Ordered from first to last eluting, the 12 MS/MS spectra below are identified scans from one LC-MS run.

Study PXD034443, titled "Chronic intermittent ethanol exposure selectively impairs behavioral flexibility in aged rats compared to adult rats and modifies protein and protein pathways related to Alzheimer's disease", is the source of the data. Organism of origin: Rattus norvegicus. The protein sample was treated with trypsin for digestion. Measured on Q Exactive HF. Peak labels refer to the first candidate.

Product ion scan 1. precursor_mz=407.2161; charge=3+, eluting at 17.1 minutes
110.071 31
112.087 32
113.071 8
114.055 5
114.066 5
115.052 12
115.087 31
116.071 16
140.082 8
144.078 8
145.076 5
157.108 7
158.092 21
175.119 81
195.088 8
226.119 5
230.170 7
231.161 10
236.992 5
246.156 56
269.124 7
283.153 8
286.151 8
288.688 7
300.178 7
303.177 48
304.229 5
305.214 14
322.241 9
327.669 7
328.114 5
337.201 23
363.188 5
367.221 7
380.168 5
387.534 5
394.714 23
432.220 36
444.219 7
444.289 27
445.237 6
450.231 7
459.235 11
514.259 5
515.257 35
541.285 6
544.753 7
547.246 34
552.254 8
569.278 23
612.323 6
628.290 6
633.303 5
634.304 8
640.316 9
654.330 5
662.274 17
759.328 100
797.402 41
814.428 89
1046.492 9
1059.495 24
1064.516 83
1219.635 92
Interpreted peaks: 112.087 -> R-NH3 immonium, 157.108 -> y(1)-H2O, 158.092 -> y(1)-NH3, 175.119 -> y(1), 231.161 -> b(1)(2+), 286.151 -> y(2)-NH3, 303.177 -> y(2), 305.214 -> tag ion, 328.114 -> internal-PDD, 337.201 -> b(3)(2+), 380.168 -> y(6)(2+), 394.714 -> b(4)(2+), 432.220 -> y(3), 450.231 -> b(5)-H2O(2+), 459.235 -> b(5)(2+), 514.259 -> b(6)-H2O(2+), 547.246 -> y(4), 662.274 -> y(5), 759.328 -> y(6), 1219.635 -> p
Possible peptides:
1) (+304.21)-RPDDEQR	high

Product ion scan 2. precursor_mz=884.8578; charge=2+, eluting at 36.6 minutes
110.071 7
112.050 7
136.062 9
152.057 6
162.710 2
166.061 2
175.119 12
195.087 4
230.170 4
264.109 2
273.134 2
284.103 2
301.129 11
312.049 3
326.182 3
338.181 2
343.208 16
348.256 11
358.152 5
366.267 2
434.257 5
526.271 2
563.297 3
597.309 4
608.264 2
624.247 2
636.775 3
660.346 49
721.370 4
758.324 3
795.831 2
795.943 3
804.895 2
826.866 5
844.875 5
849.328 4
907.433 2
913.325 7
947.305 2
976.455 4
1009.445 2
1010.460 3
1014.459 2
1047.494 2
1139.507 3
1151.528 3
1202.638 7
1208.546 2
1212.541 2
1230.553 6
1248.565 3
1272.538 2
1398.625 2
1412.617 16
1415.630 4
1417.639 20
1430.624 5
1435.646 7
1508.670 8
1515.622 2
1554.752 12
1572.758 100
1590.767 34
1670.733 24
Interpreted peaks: 175.119 -> y(1), 326.182 -> y(3)-NH3, 343.208 -> y(3), 434.257 -> b(1), 526.271 -> y(6)-H3PO4, 563.297 -> b(2), 597.309 -> y(7)-H3PO4, 624.247 -> y(6), 721.370 -> b(4), 907.433 -> b(6), 976.455 -> b(7)-H3PO4, 1047.494 -> b(8)-H3PO4
Possible peptides:
1) (+304.21)-EEGTGES(+79.97)AGGS(+79.97)PAR	fairly high

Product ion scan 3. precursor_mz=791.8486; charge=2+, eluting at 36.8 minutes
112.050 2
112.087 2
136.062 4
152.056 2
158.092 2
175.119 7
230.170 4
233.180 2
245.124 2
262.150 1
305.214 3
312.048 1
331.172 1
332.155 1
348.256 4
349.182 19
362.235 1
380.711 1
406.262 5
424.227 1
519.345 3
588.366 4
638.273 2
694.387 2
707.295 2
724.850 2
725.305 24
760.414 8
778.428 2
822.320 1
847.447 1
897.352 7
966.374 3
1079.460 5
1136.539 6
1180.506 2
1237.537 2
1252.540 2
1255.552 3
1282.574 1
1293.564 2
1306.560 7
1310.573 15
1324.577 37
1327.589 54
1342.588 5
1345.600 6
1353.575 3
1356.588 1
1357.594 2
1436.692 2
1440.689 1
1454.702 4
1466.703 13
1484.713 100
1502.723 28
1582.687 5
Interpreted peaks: 112.087 -> R-NH3 immonium, 158.092 -> y(1)-NH3, 175.119 -> y(1), 245.124 -> y(2)-NH3, 262.150 -> y(2), 305.214 -> tag ion, 331.172 -> y(3)-H2O, 332.155 -> y(3)-NH3, 349.182 -> y(3), 406.262 -> b(1), 519.345 -> b(2), 588.366 -> b(3)-H3PO4, 638.273 -> y(6), 707.295 -> y(7)-H2O, 725.305 -> y(7), 760.414 -> b(5)-H3PO4, 822.320 -> y(8)-H2O, 847.447 -> b(6)-H3PO4, 897.352 -> y(9), 966.374 -> y(10)-H3PO4, 1079.460 -> y(11)-H3PO4, 1136.539 -> b(9)-H3PO4, 1582.687 -> p
Possible peptides:
1) (+304.21)-TLS(+79.97)GDSSSDSSR	high

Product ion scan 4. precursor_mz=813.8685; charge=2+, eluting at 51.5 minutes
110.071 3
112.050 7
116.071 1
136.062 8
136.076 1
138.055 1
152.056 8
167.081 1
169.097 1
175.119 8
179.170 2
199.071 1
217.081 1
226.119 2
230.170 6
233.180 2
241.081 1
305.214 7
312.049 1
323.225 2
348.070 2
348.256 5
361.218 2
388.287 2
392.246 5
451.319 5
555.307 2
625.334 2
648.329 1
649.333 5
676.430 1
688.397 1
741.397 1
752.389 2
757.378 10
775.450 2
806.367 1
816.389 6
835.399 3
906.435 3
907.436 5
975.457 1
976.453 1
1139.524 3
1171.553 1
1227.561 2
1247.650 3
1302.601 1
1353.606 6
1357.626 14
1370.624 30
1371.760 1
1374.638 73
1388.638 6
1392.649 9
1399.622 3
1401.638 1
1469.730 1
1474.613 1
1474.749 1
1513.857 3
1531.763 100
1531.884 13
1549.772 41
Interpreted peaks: 136.076 -> Y immonium, 175.119 -> y(1), 305.214 -> tag ion, 361.218 -> y(3), 392.246 -> b(1), 555.307 -> b(2), 648.329 -> y(6), 752.389 -> b(5)-H3PO4, 816.389 -> y(8)-H2O
Possible peptides:
1) (+304.21)-SYS(+79.97)AGEASEVSR	fairly high

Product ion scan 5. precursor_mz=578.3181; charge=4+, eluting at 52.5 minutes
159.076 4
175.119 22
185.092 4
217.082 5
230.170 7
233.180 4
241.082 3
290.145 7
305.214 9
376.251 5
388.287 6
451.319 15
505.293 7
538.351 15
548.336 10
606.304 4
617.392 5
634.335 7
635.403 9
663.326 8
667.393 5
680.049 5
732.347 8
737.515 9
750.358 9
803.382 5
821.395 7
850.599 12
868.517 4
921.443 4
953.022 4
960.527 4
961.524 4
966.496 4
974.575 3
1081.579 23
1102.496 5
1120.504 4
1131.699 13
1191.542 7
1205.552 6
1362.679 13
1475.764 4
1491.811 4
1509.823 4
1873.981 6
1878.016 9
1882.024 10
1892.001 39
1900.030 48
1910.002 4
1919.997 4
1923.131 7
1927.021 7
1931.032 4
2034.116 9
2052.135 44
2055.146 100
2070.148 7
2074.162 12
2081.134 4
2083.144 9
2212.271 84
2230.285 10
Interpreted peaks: 175.119 -> y(1), 290.145 -> y(2), 305.214 -> tag ion, 737.515 -> b(1), 850.599 -> b(2), 1081.579 -> y(6), 1131.699 -> b(5)-H3PO4, 1362.679 -> y(9)-H3PO4, 1475.764 -> y(10)-H3PO4, 1923.131 -> b(9)-H3PO4
Possible peptides:
1) (+304.21)-K(+304.21)LPS(+79.97)DTEK(+304.21)EDR	fairly high

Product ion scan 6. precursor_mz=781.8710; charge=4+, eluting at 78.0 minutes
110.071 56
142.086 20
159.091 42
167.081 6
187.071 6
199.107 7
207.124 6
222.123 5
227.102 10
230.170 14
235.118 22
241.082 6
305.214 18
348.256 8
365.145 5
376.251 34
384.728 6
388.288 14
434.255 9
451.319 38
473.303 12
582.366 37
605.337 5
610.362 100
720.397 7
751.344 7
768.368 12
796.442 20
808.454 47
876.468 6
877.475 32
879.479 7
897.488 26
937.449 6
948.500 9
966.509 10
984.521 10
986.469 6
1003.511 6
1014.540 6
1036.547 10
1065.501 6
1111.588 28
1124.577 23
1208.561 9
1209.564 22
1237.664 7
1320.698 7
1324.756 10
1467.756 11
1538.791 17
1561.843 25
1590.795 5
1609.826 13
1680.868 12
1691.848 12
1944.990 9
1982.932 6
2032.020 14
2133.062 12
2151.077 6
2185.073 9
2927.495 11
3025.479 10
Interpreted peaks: 110.071 -> H immonium, 159.091 -> W immonium, 199.107 -> internal-PE-CO, 207.124 -> internal-PH-CO, 227.102 -> internal-PE, 235.118 -> internal-PH, 305.214 -> tag ion, 348.256 -> a(1), 376.251 -> b(1), 451.319 -> y(1), 473.303 -> b(2), 582.366 -> y(2), 610.362 -> b(3), 796.442 -> b(4), 808.454 -> y(4), 877.475 -> y(5)-H3PO4, 879.479 -> b(5)-H2O, 897.488 -> b(5), 966.509 -> b(6)-H2O, 984.521 -> b(6), 986.469 -> y(15)-H3PO4(2+), 1014.540 -> y(6)-H3PO4, 1065.501 -> y(17)-H3PO4(2+), 1111.588 -> y(7)-H3PO4, 1124.577 -> b(8)-H3PO4, 1209.564 -> y(7), 1237.664 -> b(9)-H3PO4, 1467.756 -> b(11)-H3PO4, 1538.791 -> b(12)-H3PO4, 1590.795 -> y(12)-H3PO4, 1609.826 -> b(13)-H3PO4, 1680.868 -> b(14)-H3PO4, 1691.848 -> y(13)-H3PO4
Possible peptides:
1) (+304.21)-APHWTSAS(+79.97)LTEAAAHPHS(+79.97)PEMK(+304.21)	fairly high

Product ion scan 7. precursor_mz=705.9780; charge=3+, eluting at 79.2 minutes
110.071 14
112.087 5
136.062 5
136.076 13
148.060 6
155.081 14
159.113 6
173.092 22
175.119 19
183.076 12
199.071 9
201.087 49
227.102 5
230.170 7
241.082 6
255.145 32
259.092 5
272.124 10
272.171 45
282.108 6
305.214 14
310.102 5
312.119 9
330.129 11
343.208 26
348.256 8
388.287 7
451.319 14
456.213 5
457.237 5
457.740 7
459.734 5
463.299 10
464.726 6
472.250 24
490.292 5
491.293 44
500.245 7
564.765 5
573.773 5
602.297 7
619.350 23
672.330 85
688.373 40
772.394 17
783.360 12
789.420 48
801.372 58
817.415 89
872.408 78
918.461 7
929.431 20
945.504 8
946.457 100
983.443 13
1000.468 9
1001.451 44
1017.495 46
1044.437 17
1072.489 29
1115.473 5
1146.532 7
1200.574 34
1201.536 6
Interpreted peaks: 112.087 -> R-NH3 immonium, 173.092 -> internal-EA-CO, 175.119 -> y(1), 183.076 -> internal-EA-H2O, 201.087 -> internal-EA, 241.082 -> internal-EE-H2O, 255.145 -> y(2)-NH3, 259.092 -> internal-EE, 272.124 -> internal-AEA, 272.171 -> y(2), 305.214 -> tag ion, 312.119 -> internal-EEA-H2O, 330.129 -> internal-EEA, 343.208 -> y(3), 463.299 -> a(1), 472.250 -> y(4), 491.293 -> b(1), 619.350 -> b(2), 672.330 -> y(6), 688.373 -> b(3)-H3PO4, 783.360 -> y(7)-H2O, 801.372 -> y(7), 817.415 -> b(4)-H3PO4, 872.408 -> y(8), 946.457 -> b(5)-H3PO4, 983.443 -> y(9)-H2O, 1001.451 -> y(9), 1017.495 -> b(6)-H3PO4, 1044.437 -> b(5), 1072.489 -> y(10), 1115.473 -> b(6), 1146.532 -> b(7)-H3PO4, 1201.536 -> y(11)
Possible peptides:
1) (+304.21)-WQS(+79.97)EEAEAEAEEAPR	high

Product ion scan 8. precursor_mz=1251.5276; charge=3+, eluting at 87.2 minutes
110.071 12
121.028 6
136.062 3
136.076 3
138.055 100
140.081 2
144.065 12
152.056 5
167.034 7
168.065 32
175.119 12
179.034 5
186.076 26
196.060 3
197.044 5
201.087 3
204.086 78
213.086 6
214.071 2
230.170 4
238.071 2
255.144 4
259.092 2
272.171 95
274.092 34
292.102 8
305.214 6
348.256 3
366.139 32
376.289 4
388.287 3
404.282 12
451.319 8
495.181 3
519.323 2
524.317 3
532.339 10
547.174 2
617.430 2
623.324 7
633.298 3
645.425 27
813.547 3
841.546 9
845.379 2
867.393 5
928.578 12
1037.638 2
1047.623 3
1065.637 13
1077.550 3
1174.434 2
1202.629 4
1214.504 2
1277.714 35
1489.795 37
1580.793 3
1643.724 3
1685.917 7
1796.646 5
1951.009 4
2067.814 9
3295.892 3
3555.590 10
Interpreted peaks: 110.071 -> H immonium, 136.076 -> Y immonium, 175.119 -> y(1), 213.086 -> internal-PD, 255.144 -> y(2)-NH3, 272.171 -> y(2), 305.214 -> tag ion, 376.289 -> a(1), 404.282 -> b(1), 524.317 -> b(7)-H2O(2+), 532.339 -> b(2), 617.430 -> a(3), 623.324 -> y(5), 633.298 -> internal-PVSHPD, 645.425 -> b(3), 813.547 -> a(5), 841.546 -> b(5), 867.393 -> y(7), 928.578 -> b(6), 1037.638 -> a(7), 1047.623 -> b(7)-H2O, 1065.637 -> b(7), 1214.504 -> y(10)-H3PO4, 1277.714 -> b(9), 1489.795 -> b(11), 1685.917 -> b(13)
Possible peptides:
1) (+304.21)-VQIPVSHPDPDPVS(+79.97)DNEDDS(+79.97)YDEDVHDPR	fairly high

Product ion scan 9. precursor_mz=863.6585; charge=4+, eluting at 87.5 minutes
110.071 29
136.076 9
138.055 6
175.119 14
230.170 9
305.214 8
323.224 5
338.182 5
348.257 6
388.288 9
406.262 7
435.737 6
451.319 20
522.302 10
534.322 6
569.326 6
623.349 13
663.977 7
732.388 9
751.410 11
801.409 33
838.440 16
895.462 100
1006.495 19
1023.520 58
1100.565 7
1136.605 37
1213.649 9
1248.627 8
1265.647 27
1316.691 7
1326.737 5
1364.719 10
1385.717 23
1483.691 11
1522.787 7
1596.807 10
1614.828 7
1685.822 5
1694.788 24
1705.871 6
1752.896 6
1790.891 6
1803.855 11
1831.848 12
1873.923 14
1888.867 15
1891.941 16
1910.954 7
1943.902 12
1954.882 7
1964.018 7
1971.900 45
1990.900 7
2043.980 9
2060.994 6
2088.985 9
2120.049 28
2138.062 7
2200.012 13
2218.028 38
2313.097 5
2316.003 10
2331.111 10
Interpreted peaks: 110.071 -> H immonium, 136.076 -> Y immonium, 175.119 -> y(1), 305.214 -> tag ion, 338.182 -> y(2), 406.262 -> b(1), 522.302 -> y(4), 569.326 -> b(2), 623.349 -> y(5), 732.388 -> b(3), 751.410 -> y(6), 801.409 -> b(4)-H3PO4, 838.440 -> y(7), 895.462 -> y(8), 1006.495 -> y(9)-NH3, 1023.520 -> y(9), 1136.605 -> y(10), 1248.627 -> y(11)-NH3, 1265.647 -> y(11), 1316.691 -> b(8)-H3PO4, 1364.719 -> y(12), 1483.691 -> b(9)-H3PO4, 1522.787 -> y(14), 1694.788 -> b(11)-H3PO4, 1831.848 -> b(12)-H3PO4, 1888.867 -> b(13)-H3PO4, 2088.985 -> b(15)-H3PO4, 2218.028 -> b(16)-H3PO4, 2316.003 -> b(16), 2331.111 -> b(17)-H3PO4
Possible peptides:
1) (+304.21)-TYYS(+79.97)PVYRS(+79.97)PNHGTVELQGSQTALYR	fairly high

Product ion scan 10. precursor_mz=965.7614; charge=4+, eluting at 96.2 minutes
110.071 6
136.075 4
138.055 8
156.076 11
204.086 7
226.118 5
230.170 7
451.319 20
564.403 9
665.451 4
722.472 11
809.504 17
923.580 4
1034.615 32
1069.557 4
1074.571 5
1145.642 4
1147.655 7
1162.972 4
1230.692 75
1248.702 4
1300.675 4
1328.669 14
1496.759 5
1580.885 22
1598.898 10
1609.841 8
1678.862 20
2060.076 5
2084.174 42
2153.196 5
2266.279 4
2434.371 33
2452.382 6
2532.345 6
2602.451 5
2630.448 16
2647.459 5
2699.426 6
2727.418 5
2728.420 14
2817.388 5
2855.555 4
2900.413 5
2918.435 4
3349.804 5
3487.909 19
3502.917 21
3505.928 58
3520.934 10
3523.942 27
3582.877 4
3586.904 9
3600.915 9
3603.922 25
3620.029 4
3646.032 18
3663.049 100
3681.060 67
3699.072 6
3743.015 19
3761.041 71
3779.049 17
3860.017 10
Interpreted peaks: 451.319 -> y(1), 564.403 -> y(2), 665.451 -> y(3), 722.472 -> y(4), 809.504 -> y(5), 1034.615 -> y(7), 1145.642 -> y(8)-NH3, 1147.655 -> b(7), 1230.692 -> b(8)-H3PO4, 1300.675 -> b(20)-H3PO4(2+), 1328.669 -> b(8), 1496.759 -> b(10), 1609.841 -> b(11), 1678.862 -> b(12)-H3PO4, 2060.076 -> b(15)-H3PO4, 2084.174 -> y(16), 2153.196 -> y(17)-H3PO4, 2266.279 -> y(18)-H3PO4, 2434.371 -> y(20)-H3PO4, 2532.345 -> y(20), 2728.420 -> b(21)-H3PO4, 3860.017 -> p
Possible peptides:
1) (+304.21)-MNQLLSRT(+79.97)PALS(+79.97)PQRPLTTQQPQSGTLK(+304.21)	fairly high

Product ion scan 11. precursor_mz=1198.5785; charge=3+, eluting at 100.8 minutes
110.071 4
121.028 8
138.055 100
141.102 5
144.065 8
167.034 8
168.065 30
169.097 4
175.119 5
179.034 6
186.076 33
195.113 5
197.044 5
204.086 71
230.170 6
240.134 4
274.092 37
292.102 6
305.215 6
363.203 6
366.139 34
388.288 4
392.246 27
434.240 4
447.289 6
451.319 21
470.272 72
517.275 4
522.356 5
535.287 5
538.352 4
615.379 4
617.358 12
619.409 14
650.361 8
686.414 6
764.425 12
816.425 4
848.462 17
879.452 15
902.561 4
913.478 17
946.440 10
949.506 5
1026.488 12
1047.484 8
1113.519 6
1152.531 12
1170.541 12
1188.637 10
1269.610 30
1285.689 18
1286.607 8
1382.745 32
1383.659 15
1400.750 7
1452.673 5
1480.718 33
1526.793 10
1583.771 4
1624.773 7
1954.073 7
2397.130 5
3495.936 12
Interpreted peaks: 141.102 -> internal-PA-CO, 169.097 -> internal-PA, 175.119 -> y(1), 195.113 -> internal-PP, 240.134 -> internal-PAA, 305.215 -> tag ion, 363.203 -> internal-PPPA, 392.246 -> b(1), 434.240 -> internal-PPPAA, 470.272 -> y(4), 535.287 -> internal-PPPAAT, 617.358 -> b(4), 650.361 -> y(6)-H3PO4, 764.425 -> b(5), 848.462 -> y(8)-H3PO4, 879.452 -> b(6), 946.440 -> y(8), 949.506 -> y(9)-H3PO4, 1026.488 -> b(7), 1047.484 -> y(9), 1113.519 -> b(8), 1152.531 -> b(9)-H2O, 1170.541 -> b(9), 1188.637 -> y(12)-H3PO4, 1269.610 -> b(10), 1285.689 -> y(13)-H3PO4, 1286.607 -> y(12), 1382.745 -> y(14)-H3PO4, 1383.659 -> b(12), 1452.673 -> b(13)-H2O, 1480.718 -> y(14), 1526.793 -> y(16)-H3PO4, 1583.771 -> b(14), 1624.773 -> y(16)
Possible peptides:
1) (+304.21)-SPGAFDM(+15.99)SGVGGSLAESVGSPPPAATPTPT(+79.97)PPTR	fairly high
2) (+304.21)-SPGAFDM(+15.99)SGVGGSLAESVGSPPPAATPT(+79.97)PTPPTR	very low
Same sequence; the site is what is uncertain.

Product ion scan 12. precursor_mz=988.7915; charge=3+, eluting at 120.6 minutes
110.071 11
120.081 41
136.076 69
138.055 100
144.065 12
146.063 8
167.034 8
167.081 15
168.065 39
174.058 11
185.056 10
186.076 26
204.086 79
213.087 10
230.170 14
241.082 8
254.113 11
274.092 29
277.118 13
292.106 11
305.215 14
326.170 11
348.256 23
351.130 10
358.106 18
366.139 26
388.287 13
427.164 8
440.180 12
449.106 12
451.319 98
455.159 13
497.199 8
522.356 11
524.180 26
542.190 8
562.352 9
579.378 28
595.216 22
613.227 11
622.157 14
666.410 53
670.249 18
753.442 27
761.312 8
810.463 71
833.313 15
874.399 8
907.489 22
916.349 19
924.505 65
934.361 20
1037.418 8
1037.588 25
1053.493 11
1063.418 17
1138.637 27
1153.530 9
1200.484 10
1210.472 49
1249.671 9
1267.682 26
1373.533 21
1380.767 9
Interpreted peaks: 120.081 -> F immonium, 136.076 -> Y immonium, 146.063 -> a(1), 174.058 -> b(1), 277.118 -> internal-FE, 305.215 -> tag ion, 358.106 -> b(3)-H3PO4, 440.180 -> internal-FEY, 451.319 -> y(1), 455.159 -> b(4)-H3PO4, 542.190 -> b(5)-H3PO4, 562.352 -> y(2)-NH3, 579.378 -> y(2), 613.227 -> b(6)-H3PO4, 622.157 -> b(5)-H2O, 666.410 -> y(3), 670.249 -> b(7)-H3PO4, 753.442 -> y(4), 810.463 -> y(5), 833.313 -> b(8)-H3PO4, 924.505 -> y(6), 934.361 -> b(9)-H3PO4, 1037.588 -> y(7), 1138.637 -> y(8), 1210.472 -> b(11)-H3PO4, 1249.671 -> y(9)-H2O, 1267.682 -> y(9), 1373.533 -> b(12)-H3PO4, 1380.767 -> y(10)
Possible peptides:
1) (+42.01)-MDS(+79.97)PSAGYTFEYLIETLNGSSQK(+304.21)	high